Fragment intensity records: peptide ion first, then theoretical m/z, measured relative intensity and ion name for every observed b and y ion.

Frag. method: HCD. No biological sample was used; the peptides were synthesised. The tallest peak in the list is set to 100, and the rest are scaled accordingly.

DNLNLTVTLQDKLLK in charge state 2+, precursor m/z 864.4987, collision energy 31
147.1128 17 y1
230.0771 100 b2
260.1969 16 y2
343.1612 39 b3
373.2809 10 y3
457.2041 42 b4
501.3759 21 y4
570.2882 35 b5
579.8583 6 y10²⁺
616.4028 14 y5
636.4003 8 y11²⁺
671.3359 9 b6
693.4218 20 y12²⁺
744.4614 18 y6
749.9638 15 y13²⁺
770.4043 4 b7
806.9852 6 y14²⁺
857.5455 22 y7
958.5931 75 y8
1057.6616 56 y9
1158.7092 97 y10
1271.7933 31 y11
1385.8362 30 y12
1468.8005 5 b13
1498.9203 3 y13
1581.8846 4 b14

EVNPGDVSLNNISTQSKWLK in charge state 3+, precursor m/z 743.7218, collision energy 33
147.1128 29 y1
229.1183 33 b2
260.1969 18 y2
343.1612 16 b3
445.7584 5 y7²⁺
446.2762 29 y3
489.2744 11 y8²⁺
545.8164 4 y9²⁺
574.3712 9 y4
602.8379 5 y10²⁺
659.8593 12 y11²⁺
661.4032 20 y5
716.4014 5 y12²⁺
759.9174 35 y13²⁺
789.4617 14 y6
798.3629 11 b8
809.4516 22 y14²⁺
866.9650 13 y15²⁺
890.5094 28 y7
892.4447 5 b17²⁺
895.4758 20 y16²⁺
911.4469 12 b9
944.0021 82 y17²⁺
977.5414 100 y8
1001.0236 11 y18²⁺
1090.6255 19 y9
1318.7114 24 y11
1431.7954 4 y12
1518.8275 12 y13

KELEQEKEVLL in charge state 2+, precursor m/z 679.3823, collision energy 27
132.1019 3 y1
245.1860 33 y2
258.1448 6 b2
344.2544 2 y3
371.2289 10 b3
443.2375 1 b7²⁺
500.2715 12 b4
507.7588 20 b8²⁺
550.8135 1 y9²⁺
557.2930 62 b9²⁺
601.3920 4 y5
613.8350 100 b10²⁺
628.3301 8 b5
730.4345 3 y6
757.3727 14 b6
858.4931 3 y7
885.4677 6 b7
987.5357 3 y8
1014.5102 8 b8
1100.6198 6 y9
1113.5786 19 b9
1226.6627 2 b10
1229.6624 5 y10

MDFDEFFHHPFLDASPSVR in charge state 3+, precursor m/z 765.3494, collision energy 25
175.1190 14 y1
247.0747 74 b2
394.1431 15 b3
458.2722 24 y4
509.1701 18 b4
544.7904 100 y10²⁺
545.3042 78 y5
603.7373 14 b9²⁺
613.3198 30 y11²⁺
616.3413 44 y6
638.2126 17 b5
652.2637 5 b10²⁺
681.8493 32 y12²⁺
725.7979 40 b11²⁺
731.3682 53 y7
755.3835 48 y13²⁺
782.3399 32 b12²⁺
785.2811 10 b6
828.9177 58 y14²⁺
839.8534 27 b13²⁺
844.4523 50 y8
875.3719 12 b14²⁺
893.4390 62 y15²⁺
918.8879 9 b15²⁺
950.9525 91 y16²⁺
991.5208 18 y9
1024.4867 85 y17²⁺
1069.4084 12 b8
1082.0001 74 y18²⁺
1088.5735 59 y10
1206.4673 45 b9
1225.6324 10 y11

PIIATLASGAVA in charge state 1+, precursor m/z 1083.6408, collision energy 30
211.1441 26 b2
324.2282 33 b3
395.2653 39 b4
496.3130 100 b5
609.3970 50 b6
680.4341 37 b7
824.4876 13 b9
895.5247 22 b10
994.5931 45 b11

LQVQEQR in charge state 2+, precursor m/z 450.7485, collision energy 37
175.1190 28 y1
242.1499 43 b2
303.1775 39 y2
432.2201 18 y3
560.2787 44 y4
659.3471 100 y5
787.4057 19 y6